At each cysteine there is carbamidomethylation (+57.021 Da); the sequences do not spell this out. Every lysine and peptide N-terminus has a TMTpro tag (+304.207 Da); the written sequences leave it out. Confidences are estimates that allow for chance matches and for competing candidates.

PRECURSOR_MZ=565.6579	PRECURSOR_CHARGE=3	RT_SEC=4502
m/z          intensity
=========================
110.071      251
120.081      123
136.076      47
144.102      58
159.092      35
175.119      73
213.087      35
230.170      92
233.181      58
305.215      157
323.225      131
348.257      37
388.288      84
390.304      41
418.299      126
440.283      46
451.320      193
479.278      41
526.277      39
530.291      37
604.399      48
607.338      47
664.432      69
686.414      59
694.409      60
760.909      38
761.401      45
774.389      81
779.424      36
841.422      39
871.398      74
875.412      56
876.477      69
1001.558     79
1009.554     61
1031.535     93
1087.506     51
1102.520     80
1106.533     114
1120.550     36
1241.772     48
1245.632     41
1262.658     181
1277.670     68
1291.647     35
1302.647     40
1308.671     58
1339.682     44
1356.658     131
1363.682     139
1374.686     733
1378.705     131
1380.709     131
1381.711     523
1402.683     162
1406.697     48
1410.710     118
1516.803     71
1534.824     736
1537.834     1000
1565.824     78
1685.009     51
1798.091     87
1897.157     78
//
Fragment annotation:
- y1, 451.320
- y3, 664.432
- y6, 1001.558
- y8, 1277.670
- b1, 418.299
- b3, 694.409
- b6, 1031.535
- a1, 390.304
- imm(F), 120.081
- cleaved tag, 305.215
Peptide: LFEVTDVNK with a sodium ion in place of a proton (+21.982 Da); the site is not settled
Confidence in the match: outside chance

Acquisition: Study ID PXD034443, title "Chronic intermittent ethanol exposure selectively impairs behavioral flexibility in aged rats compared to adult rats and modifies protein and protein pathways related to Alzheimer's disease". Biological source: Rattus norvegicus. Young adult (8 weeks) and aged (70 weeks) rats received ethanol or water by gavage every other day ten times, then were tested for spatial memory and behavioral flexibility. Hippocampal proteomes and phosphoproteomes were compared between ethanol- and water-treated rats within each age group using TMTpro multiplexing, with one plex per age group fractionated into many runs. Experimental condition: material: hippocampus; time: aged (70 weeks old at start); tmt mix: ethanol gavage and water gavage rats; fraction: 8. The digest was prepared with trypsin. The peptides were measured on Q Exactive HF.